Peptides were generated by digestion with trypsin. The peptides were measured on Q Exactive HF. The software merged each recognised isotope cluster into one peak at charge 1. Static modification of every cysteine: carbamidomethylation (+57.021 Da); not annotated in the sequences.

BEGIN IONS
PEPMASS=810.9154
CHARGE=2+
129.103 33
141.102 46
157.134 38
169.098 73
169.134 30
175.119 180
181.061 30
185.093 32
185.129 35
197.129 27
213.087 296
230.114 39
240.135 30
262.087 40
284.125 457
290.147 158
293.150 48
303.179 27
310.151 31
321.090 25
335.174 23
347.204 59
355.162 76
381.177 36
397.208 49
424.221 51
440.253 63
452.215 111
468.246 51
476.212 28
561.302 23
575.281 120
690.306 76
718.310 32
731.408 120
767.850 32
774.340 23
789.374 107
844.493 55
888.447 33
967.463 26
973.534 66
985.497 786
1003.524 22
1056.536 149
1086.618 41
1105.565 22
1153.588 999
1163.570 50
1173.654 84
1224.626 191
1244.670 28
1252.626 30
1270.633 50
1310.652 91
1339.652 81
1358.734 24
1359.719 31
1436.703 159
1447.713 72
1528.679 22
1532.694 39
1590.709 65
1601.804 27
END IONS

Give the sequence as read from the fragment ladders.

The precursor sits at m/z 810.9154 with charge 2+, so the neutral mass is 1619.816 Da.

Start at 19.018 (water plus a proton) and follow the y series from the C-terminus:
y1 175.119: +156.101 = R
y2 290.147: +115.028 = D
y(n) 476.212: +186.065 = possibly W, or A + D, or E + G
y(n) 575.281: +99.069 = V
y(n) 690.306: +115.025 = D
y(n) 789.374: +99.068 = V
y(n) 888.447: +99.073 = V
y(n) 985.497: +97.050 = P
y(n) 1056.536: +71.039 = A
y(n) 1153.588: +97.052 = P
y(n) 1224.626: +71.038 = A
y(n) 1339.652: +115.026 = D
y(n) 1436.703: +97.051 = P
Gap between the last y ion and the whole peptide (MH+): 184.12 = possibly A + L/I

Stepping through the b ions from the N-terminus, beginning from a proton (1.007):
b2 185.129: +184.122 = possibly A + L/I
b4 397.208: +212.079 = possibly D + P
b5 468.246: +71.038 = A

So far the sequence reads <184.122>PDAPAPVVDV<186.065>DR, with masses in place of the unread parts.

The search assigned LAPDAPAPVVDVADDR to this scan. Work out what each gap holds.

184.122 Da is LA, whose residues add up to 184.121.
186.065 Da is AD, whose residues add up to 186.064.
The peptide's calculated mass is 1619.816 Da.

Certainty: 99%
Fragment matches: 1153.588 (y_11), 985.497 (y_9), 284.125 (int(APD)), 213.087 (int(PD)), 1224.626 (y_12), 175.119 (y_1), 1436.703 (y_14), 290.147 (y_2), 1056.536 (y_10), 575.281 (y_5), 452.215 (int(PDAPA)), 789.374 (y_7), 1339.652 (y_13), 355.162 (int(APDA)), 690.306 (y_6), 169.098 (int(AP)), 440.253 (a_5), 468.246 (b_5), 397.208 (b_4), 141.102 (int(AP-28)), 157.134 (a_2), 381.177 (int(PDAP)), 185.129 (b_2), 888.447 (y_8), 185.093 (int(PD-28)), 240.135 (int(APA)), 169.134 (int(PV-28)), 476.212 (y_4), 197.129 (int(PV))